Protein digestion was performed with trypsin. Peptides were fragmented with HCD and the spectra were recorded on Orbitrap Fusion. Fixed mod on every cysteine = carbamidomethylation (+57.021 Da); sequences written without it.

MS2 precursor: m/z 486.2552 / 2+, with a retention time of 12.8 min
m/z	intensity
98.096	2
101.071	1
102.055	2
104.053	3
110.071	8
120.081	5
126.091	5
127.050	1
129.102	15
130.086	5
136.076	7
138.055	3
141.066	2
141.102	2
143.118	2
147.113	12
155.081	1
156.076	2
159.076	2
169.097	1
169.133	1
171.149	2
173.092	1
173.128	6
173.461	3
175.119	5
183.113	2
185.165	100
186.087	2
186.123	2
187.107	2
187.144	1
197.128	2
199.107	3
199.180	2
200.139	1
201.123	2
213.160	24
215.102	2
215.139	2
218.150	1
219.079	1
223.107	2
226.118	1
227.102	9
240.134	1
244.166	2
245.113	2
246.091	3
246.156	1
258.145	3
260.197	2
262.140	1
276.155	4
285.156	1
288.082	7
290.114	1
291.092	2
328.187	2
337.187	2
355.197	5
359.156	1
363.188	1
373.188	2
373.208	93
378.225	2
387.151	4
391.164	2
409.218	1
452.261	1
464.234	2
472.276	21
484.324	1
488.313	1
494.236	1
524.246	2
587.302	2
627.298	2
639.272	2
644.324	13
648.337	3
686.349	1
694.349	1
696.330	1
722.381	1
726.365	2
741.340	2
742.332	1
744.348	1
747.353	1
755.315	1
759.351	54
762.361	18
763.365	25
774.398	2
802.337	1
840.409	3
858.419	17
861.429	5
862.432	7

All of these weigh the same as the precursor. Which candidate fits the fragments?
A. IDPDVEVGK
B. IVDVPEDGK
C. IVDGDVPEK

Option C. Matched b and y fragment ions: 2 for A, 6 for B and 10 for C.

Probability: 0.99
Annotation: {"imm. E": 102.055, "y1-H2O": 129.102, "y1-NH3": 130.086, "y1": 147.113, "int VP-CO": 169.133, "a2": 185.165, "int VD-CO": 187.107, "int VP": 197.128, "int PE-CO": 199.107, "b2": 213.160, "int VD": 215.102, "int PE": 227.102, "y2-H2O": 258.145, "y2": 276.155, "int DGD": 288.082, "b3": 328.187, "y3-H2O": 355.197, "y3": 373.208, "int VDGD": 387.151, "y4": 472.276, "y5": 587.302, "y6-NH3": 627.298, "y6": 644.324, "y7-H2O": 741.340, "y7-NH3": 742.332, "y7": 759.351, "y8-H2O": 840.409, "y8": 858.419}